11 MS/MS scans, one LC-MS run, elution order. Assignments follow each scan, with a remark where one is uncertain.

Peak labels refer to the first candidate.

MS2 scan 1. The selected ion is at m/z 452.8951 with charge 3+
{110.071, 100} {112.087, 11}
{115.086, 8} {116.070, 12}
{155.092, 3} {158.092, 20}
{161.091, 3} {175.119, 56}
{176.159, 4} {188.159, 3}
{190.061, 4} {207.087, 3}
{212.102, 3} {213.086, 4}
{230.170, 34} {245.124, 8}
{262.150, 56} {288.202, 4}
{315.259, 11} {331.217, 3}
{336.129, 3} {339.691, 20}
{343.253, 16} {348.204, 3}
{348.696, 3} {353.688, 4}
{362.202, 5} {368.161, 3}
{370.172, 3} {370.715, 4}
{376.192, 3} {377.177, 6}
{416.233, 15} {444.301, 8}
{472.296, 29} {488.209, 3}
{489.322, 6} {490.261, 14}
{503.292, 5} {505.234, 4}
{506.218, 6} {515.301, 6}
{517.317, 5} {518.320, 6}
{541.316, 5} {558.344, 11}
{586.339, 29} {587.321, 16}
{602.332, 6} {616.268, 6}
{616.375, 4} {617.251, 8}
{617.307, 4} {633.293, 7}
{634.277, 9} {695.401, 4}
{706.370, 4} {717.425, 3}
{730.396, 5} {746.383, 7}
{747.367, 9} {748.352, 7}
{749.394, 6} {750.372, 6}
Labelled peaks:
175.119: y_1
262.150: y_2
377.177: y_3
506.218: y_4
634.277: y_5
343.253: b_1
472.296: b_2
586.339: b_3
362.202: b_4++
158.092: y_1-NH3
245.124: y_2-NH3
488.209: y_4-H2O
616.268: y_5-H2O
617.251: y_5-NH3
706.370: b_4-NH3
353.688: b_4-NH3++
315.259: a_1
444.301: a_2
558.344: a_3
110.071: imm. H
112.087: imm. R-NH3
230.170: whole tag
Best match: [TMT6plex]-LENHQEN[Deamidated]SR
Posterior probability: 0.99
Formula: C52[13C]4H90N17[15N]O21; Calculated monoisotopic mass: 1355.6632 Da; Precursor mass error: +0.2 ppm; Backbone bonds with an ion: 8 of 8

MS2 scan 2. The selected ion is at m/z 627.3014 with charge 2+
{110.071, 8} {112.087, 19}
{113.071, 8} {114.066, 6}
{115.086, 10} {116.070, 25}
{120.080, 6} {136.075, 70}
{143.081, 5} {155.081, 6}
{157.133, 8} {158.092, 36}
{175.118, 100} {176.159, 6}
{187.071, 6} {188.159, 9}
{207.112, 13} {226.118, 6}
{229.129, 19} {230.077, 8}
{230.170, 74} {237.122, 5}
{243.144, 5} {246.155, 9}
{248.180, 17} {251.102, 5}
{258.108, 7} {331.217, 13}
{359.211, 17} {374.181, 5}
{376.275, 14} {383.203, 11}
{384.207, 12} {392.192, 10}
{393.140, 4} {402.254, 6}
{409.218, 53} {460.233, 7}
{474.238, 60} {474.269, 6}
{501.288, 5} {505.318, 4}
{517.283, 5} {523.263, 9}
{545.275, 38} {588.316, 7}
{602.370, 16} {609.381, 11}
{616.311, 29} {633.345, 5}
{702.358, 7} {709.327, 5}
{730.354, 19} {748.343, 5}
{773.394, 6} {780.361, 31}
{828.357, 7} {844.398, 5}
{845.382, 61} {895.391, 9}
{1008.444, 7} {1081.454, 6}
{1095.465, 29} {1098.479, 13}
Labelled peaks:
175.118: y_1
246.155: y_2
409.218: y_3
709.327: y_6
780.361: y_7
895.391: y_8
359.211: b_1
474.238: b_2
545.275: b_3
616.311: b_4
730.354: b_5
845.382: b_6
1008.444: b_7
158.092: y_1-NH3
229.129: y_2-NH3
392.192: y_3-NH3
828.357: b_6-NH3
331.217: a_1
517.283: a_3
588.316: a_4
702.358: a_5
115.086: int AA-CO
143.081: int AA
187.071: int DA
230.077: int NN[Deamidated]
258.108: int DAA
393.140: int NN[Deamidated]Y
112.087: imm. R-NH3
136.075: imm. Y
230.170: whole tag
Best match: [TMT6plex]-EDAANN[Deamidated]YAR
Posterior probability: 0.99
Formula: C49[13C]4H81N14[15N]O20; Calculated monoisotopic mass: 1252.5887 Da; Precursor mass error: -0.3 ppm; Backbone bonds with an ion: 8 of 8

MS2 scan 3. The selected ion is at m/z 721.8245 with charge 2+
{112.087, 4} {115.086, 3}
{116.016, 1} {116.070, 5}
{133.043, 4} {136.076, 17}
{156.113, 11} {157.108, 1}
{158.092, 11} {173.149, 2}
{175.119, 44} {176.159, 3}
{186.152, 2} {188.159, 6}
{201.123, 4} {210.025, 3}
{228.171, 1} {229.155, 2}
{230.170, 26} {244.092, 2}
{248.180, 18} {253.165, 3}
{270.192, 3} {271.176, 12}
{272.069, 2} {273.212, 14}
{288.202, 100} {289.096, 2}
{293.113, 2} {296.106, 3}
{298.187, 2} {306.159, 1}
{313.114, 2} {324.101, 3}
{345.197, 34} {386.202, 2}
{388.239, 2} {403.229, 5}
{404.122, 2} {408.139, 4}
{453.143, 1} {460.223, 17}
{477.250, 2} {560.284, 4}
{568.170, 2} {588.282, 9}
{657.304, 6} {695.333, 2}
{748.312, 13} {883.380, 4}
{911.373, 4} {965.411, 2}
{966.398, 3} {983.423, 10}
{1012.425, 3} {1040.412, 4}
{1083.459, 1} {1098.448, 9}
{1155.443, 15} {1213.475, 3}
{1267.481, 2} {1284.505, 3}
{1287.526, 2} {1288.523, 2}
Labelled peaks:
175.119: y_1
288.202: y_2
403.229: y_3
695.333: y_5
983.423: y_7
1098.448: y_8
345.197: b_1
460.223: b_2
588.282: b_3
748.312: b_4
911.373: b_5
1040.412: b_6
1155.443: b_7
157.108: y_1-H2O
158.092: y_1-NH3
270.192: y_2-H2O
271.176: y_2-NH3
386.202: y_3-NH3
965.411: y_7-H2O
966.398: y_7-NH3
560.284: a_3
883.380: a_5
1012.425: a_6
244.092: int DQ
289.096: int QC[Carbamidomethyl]
293.113: int YE
296.106: int C[Carbamidomethyl]Y-CO
324.101: int C[Carbamidomethyl]Y
404.122: int DQC[Carbamidomethyl]
408.139: int YED
453.143: int C[Carbamidomethyl]YE
568.170: int C[Carbamidomethyl]YED
112.087: imm. R-NH3
133.043: imm. C(cam)
136.076: imm. Y
230.170: whole tag
Best match: [TMT6plex]-N[Deamidated]DQC[Carbamidomethyl]YEDIR
Posterior probability: 0.99
Formula: C56[13C]4H92N15[15N]O23S; Calculated monoisotopic mass: 1441.6346 Da; Precursor mass error: -0.1 ppm; Backbone bonds with an ion: 8 of 8

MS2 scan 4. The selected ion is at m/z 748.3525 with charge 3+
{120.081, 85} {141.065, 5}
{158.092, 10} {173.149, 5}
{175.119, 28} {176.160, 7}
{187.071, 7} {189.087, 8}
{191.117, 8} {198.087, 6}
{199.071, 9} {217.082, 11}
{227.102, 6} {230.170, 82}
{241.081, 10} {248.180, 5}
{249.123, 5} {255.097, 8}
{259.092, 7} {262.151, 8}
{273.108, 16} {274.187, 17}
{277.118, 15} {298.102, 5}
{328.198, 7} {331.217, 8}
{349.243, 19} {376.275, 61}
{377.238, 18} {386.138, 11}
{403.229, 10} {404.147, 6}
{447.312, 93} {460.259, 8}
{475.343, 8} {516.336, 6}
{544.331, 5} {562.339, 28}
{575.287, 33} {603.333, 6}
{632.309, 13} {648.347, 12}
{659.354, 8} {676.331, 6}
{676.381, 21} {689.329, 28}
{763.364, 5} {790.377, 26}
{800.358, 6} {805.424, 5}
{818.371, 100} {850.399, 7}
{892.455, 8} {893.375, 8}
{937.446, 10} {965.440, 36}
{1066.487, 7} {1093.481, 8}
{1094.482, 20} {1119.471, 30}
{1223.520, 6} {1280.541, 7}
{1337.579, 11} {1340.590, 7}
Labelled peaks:
376.275: y_1
447.312: y_2
562.339: y_3
676.381: y_4
805.424: y_5
892.455: y_6
331.217: b_1
460.259: b_2
575.287: b_3
632.309: b_4
689.329: b_5
818.371: b_6
965.440: b_7
1094.482: b_8
1223.520: b_9
1280.541: b_10
544.331: y_3-H2O
659.354: y_4-NH3
800.358: b_6-H2O
790.377: a_6
937.446: a_7
1066.487: a_8
187.071: int GE
189.087: int SE-CO
199.071: int SE-H2O
217.082: int SE
241.081: int EE-H2O
249.123: int EF-CO
259.092: int EE
277.118: int EF
120.081: imm. F
230.170: whole tag
Best match: [TMT6plex]-TEDGGEFEEGASENN[Deamidated]AK[TMT6plex]
Posterior probability: 0.98
Formula: C87[13C]8H145N21[15N]2O39; Calculated monoisotopic mass: 2242.0279 Da; Precursor mass error: +3.5 ppm; Backbone bonds with an ion: 16 of 16

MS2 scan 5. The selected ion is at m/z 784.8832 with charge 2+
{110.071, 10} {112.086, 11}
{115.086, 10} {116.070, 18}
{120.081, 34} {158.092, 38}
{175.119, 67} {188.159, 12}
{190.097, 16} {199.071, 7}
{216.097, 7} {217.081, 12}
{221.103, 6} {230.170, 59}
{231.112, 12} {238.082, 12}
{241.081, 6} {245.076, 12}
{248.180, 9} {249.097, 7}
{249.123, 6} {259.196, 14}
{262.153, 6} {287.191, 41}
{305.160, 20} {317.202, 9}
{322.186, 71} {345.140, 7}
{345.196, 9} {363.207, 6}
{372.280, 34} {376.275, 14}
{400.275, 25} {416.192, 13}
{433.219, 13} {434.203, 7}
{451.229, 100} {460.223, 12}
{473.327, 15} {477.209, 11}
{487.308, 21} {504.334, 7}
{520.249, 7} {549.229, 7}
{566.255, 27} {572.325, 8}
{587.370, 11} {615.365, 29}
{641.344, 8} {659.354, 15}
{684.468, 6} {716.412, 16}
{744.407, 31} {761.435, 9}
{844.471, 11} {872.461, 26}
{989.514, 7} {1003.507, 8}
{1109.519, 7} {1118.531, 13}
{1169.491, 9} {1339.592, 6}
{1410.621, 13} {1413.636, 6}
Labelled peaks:
175.119: y_1
322.186: y_2
451.229: y_3
566.255: y_4
1169.491: y_9
287.191: b_1
400.275: b_2
487.308: b_3
615.365: b_4
744.407: b_5
872.461: b_6
1003.507: b_7
1118.531: b_8
158.092: y_1-NH3
305.160: y_2-NH3
433.219: y_3-H2O
434.203: y_3-NH3
549.229: y_4-NH3
259.196: a_1
372.280: a_2
587.370: a_4
716.412: a_5
844.471: a_6
216.097: int SQ
217.081: int N[Deamidated]E-CO
245.076: int N[Deamidated]E
345.140: int SQE
112.086: imm. R-NH3
120.081: imm. F
230.170: whole tag
Best match: [TMT6plex]-GISQEQMN[Deamidated]EFR
Posterior probability: 0.99
Formula: C63[13C]4H106N17[15N]O23S; Calculated monoisotopic mass: 1567.7503 Da; Precursor mass error: +1.0 ppm; Backbone bonds with an ion: 10 of 10

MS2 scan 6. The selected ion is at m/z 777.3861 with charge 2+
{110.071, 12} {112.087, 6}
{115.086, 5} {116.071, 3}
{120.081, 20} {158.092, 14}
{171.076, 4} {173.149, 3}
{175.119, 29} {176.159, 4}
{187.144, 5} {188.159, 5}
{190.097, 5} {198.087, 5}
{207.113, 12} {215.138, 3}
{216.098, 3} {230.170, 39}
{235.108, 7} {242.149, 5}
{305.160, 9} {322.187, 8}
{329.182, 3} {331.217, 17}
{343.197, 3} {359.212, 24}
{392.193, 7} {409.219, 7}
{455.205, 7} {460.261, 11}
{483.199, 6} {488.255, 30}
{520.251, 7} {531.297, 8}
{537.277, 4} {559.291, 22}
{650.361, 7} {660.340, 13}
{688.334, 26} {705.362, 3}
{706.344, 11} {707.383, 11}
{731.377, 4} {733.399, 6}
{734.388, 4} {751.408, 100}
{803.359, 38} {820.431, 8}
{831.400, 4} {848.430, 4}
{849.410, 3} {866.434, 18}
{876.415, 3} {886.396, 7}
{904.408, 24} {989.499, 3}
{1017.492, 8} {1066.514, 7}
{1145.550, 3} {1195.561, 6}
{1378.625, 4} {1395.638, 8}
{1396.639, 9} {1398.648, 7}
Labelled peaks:
175.119: y_1
322.187: y_2
409.219: y_3
537.277: y_4
650.361: y_5
751.408: y_6
866.434: y_7
1066.514: y_9
1195.561: y_10
359.212: b_1
488.255: b_2
559.291: b_3
688.334: b_4
803.359: b_5
904.408: b_6
1017.492: b_7
1145.550: b_8
158.092: y_1-NH3
305.160: y_2-NH3
392.193: y_3-NH3
520.251: y_4-NH3
733.399: y_6-H2O
734.388: y_6-NH3
848.430: y_7-H2O
849.410: y_7-NH3
886.396: b_6-H2O
331.217: a_1
460.261: a_2
531.297: a_3
660.340: a_4
876.415: a_6
989.499: a_7
187.144: int TL-CO
198.087: int QS-H2O
207.113: int SF-CO
215.138: int TL
216.098: int QS
235.108: int SF
242.149: int LQ
329.182: int LQS
343.197: int TLQ
112.087: imm. R-NH3
120.081: imm. F
230.170: whole tag
Best match: [TMT6plex]-EEAEN[Deamidated]TLQSFR
Posterior probability: 0.99
Formula: C63[13C]4H105N16[15N]O25; Calculated monoisotopic mass: 1552.7572 Da; Precursor mass error: +0.3 ppm; Backbone bonds with an ion: 10 of 10

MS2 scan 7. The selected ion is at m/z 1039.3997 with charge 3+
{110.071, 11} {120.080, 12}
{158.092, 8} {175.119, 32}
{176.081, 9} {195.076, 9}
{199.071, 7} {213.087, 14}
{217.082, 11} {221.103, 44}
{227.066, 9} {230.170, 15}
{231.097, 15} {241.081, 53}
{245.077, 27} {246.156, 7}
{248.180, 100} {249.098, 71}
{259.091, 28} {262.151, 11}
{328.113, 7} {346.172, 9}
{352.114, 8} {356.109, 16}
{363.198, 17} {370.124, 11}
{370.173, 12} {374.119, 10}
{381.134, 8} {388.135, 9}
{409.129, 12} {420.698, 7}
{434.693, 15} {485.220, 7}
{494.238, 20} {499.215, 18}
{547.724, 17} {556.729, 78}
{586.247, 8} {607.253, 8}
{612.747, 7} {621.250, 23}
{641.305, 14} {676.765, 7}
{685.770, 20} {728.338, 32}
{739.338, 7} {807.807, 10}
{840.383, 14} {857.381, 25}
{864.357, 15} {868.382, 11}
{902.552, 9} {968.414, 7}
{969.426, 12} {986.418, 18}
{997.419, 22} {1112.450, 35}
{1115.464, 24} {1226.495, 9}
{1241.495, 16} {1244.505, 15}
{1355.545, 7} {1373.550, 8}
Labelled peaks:
175.119: y_1
262.151: y_2
363.198: y_3
494.238: y_4
641.305: y_5
728.338: y_6
857.381: y_7
986.418: y_8
1115.464: y_9
1244.505: y_10
1373.550: y_11
739.338: b_4
370.173: b_4++
868.382: b_5
434.693: b_5++
997.419: b_6
499.215: b_6++
1112.450: b_7
556.729: b_7++
1241.495: b_8
621.250: b_8++
685.770: b_9++
807.807: b_11++
158.092: y_1-NH3
346.172: y_3-NH3
968.414: y_8-H2O
1226.495: y_10-H2O
1355.545: y_11-H2O
547.724: b_7-H2O++
676.765: b_9-H2O++
840.383: a_5
969.426: a_6
199.071: int ES-H2O
213.087: int TE-H2O
217.082: int ES
227.066: int ED-H2O
231.097: int TE
241.081: int EE-H2O
245.077: int ED
259.091: int EE
356.109: int EED-H2O
370.124: int EEE-H2O
374.119: int EED
388.135: int EEE
110.071: imm. H
120.080: imm. F
230.170: whole tag
Best match: [TMT6plex]-Q[Ammonia-loss]HC[Carbamidomethyl]TEEDEEEDEEEEEESFMTSR
Posterior probability: 0.70

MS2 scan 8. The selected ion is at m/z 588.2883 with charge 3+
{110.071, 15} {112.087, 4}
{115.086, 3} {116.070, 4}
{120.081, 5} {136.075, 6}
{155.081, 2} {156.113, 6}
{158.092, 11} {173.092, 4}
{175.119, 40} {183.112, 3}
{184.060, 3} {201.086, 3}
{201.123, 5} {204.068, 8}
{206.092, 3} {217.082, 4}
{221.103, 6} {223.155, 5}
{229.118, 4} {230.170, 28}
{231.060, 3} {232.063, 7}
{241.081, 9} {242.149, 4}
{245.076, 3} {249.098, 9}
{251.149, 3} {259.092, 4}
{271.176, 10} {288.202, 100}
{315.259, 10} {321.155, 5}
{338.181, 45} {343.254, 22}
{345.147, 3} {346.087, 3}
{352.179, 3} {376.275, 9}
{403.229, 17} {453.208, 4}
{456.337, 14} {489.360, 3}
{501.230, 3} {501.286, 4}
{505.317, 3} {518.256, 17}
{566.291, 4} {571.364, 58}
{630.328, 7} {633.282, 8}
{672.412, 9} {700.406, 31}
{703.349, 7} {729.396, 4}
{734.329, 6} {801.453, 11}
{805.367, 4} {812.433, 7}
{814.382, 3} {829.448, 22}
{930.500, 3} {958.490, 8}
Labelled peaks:
175.119: y_1
288.202: y_2
403.229: y_3
518.256: y_4
633.282: y_5
734.329: y_6
805.367: y_7
343.254: b_1
456.337: b_2
571.364: b_3
700.406: b_4
829.448: b_5
958.490: b_6
158.092: y_1-NH3
271.176: y_2-NH3
501.230: y_4-NH3
315.259: a_1
672.412: a_4
801.453: a_5
930.500: a_6
155.081: int AT-H2O
173.092: int AT
201.086: int EA
201.123: int LD-CO
217.082: int TD
229.118: int LD
231.060: int DN[Deamidated]
241.081: int EE-H2O
245.076: int DE
259.092: int EE
346.087: int DN[Deamidated]D
112.087: imm. R-NH3
230.170: whole tag
Best match: [TMT6plex]-LLDEEEATDN[Deamidated]DLR
Posterior probability: 0.99
Formula: C70[13C]4H120N17[15N]O31; Calculated monoisotopic mass: 1761.8471 Da; Precursor mass error: -2.3 ppm; Backbone bonds with an ion: 12 of 12

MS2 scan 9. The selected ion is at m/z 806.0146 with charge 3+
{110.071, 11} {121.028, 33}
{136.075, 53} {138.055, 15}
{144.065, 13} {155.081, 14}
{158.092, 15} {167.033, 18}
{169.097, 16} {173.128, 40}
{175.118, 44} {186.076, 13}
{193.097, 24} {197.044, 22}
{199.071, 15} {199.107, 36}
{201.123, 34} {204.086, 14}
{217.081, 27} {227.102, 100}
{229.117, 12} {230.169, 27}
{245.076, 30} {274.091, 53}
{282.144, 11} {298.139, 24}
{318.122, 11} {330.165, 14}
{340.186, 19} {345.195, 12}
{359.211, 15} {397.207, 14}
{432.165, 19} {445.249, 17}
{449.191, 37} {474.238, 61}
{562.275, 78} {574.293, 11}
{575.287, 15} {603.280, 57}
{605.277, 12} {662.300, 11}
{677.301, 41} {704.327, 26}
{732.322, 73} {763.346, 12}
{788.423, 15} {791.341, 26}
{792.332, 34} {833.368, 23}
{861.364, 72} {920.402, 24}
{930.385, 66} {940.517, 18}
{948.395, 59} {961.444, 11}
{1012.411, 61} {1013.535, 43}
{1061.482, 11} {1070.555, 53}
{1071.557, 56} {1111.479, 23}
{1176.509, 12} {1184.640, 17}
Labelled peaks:
175.118: y_1
449.191: y_4
562.275: y_5
677.301: y_6
792.332: y_7
1012.411: y_9
1111.479: y_10
359.211: b_1
474.238: b_2
603.280: b_3
732.322: b_4
861.364: b_5
948.395: b_6
1061.482: b_7
1176.509: b_8
158.092: y_1-NH3
318.122: y_2-NH3
432.165: y_4-NH3
930.385: b_6-H2O
575.287: a_3
704.327: a_4
833.368: a_5
920.402: a_6
173.128: int SL-CO
199.071: int ES-H2O
201.123: int SL
217.081: int ES
229.117: int LN[Deamidated]
245.076: int DE
330.165: int ESL
136.075: imm. Y
230.169: whole tag
Best match: [TMT6plex]-EDEEESLN[Deamidated]EVGYDDIGGC[Carbamidomethyl]R
Posterior probability: 0.98
Formula: C95[13C]4H151N24[15N]O43S; Calculated monoisotopic mass: 2415.0223 Da; Precursor mass error: -0.1 ppm; Backbone bonds with an ion: 15 of 18

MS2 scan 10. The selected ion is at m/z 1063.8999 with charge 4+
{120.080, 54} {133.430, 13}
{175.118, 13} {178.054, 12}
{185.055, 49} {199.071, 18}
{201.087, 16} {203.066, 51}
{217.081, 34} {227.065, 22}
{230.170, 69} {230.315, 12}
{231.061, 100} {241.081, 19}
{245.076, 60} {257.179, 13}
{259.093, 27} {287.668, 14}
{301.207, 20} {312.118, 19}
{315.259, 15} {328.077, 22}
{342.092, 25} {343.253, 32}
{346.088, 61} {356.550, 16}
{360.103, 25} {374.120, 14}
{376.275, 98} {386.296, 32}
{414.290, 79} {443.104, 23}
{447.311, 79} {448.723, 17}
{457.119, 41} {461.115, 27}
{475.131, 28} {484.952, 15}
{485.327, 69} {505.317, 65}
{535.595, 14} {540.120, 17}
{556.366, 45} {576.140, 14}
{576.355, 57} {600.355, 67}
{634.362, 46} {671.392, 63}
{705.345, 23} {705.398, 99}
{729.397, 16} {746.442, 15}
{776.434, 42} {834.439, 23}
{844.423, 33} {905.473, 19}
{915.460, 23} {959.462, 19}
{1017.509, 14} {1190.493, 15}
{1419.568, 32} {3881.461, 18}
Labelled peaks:
447.311: y_2
576.355: y_3
705.398: y_4
776.434: y_5
905.473: y_6
343.253: b_1
414.290: b_2
485.327: b_3
600.355: b_4
729.397: b_5
844.423: b_6
1419.568: b_11
315.259: a_1
386.296: a_2
342.092: int DED-H2O
346.088: int DDD
360.103: int DED
374.120: int DEE
461.115: int DDDD
475.131: int DEDD
120.080: imm. F
230.170: whole tag
Best match: [TMT6plex]-LAADEDDDDDDEEDDDEDDDDDDFDDEEAEEK[TMT6plex]A
Posterior probability: 0.90
Formula: C161[13C]8H240N36[15N]2O90; Calculated monoisotopic mass: 4251.5580 Da; Precursor mass error: +2.9 ppm; Backbone bonds with an ion: 12 of 32

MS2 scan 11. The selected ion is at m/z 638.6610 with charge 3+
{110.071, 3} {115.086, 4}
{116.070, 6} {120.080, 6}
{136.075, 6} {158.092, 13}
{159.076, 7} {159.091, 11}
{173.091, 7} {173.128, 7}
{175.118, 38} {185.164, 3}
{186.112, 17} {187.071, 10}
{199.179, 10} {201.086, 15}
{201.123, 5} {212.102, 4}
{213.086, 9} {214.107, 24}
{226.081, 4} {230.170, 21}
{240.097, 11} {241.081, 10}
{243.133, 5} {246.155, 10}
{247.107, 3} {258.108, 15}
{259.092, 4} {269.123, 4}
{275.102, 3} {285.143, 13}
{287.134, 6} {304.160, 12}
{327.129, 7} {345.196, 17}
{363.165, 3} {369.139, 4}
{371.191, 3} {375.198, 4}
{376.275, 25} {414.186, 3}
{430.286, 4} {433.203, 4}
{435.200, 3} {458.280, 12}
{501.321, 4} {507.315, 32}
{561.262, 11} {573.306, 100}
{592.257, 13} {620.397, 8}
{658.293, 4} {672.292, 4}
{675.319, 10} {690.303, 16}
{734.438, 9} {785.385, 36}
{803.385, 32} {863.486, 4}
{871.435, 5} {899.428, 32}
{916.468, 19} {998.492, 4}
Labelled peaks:
175.118: y_1
304.160: y_2
433.203: y_3
561.262: y_4
690.303: y_5
803.385: y_6
916.468: y_7
345.196: b_1
458.280: b_2
573.306: b_3
785.385: b_5
899.428: b_6
998.492: b_7
158.092: y_1-NH3
287.134: y_2-NH3
672.292: y_5-H2O
430.286: a_2
871.435: a_6
213.086: int DP
240.097: int EQ-H2O
241.081: int EE-H2O
243.133: int IE
258.108: int EQ
259.092: int EE
327.129: int PN[Deamidated]N
371.191: int IEQ
230.170: whole tag
Best match: [TMT6plex]-DLDPN[Deamidated]NVIIEQEER
Posterior probability: 0.95
Formula: C78[13C]4H133N20[15N]O31; Calculated monoisotopic mass: 1912.9581 Da; Precursor mass error: +1.6 ppm; Backbone bonds with an ion: 12 of 13

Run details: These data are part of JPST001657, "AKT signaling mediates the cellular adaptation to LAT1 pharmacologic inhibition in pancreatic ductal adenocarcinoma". Biological source: Homo sapiens. Sample details: strain: MIA PaCa-2; material: cells. The digestion used trypsin. Instrument | Q Exactive.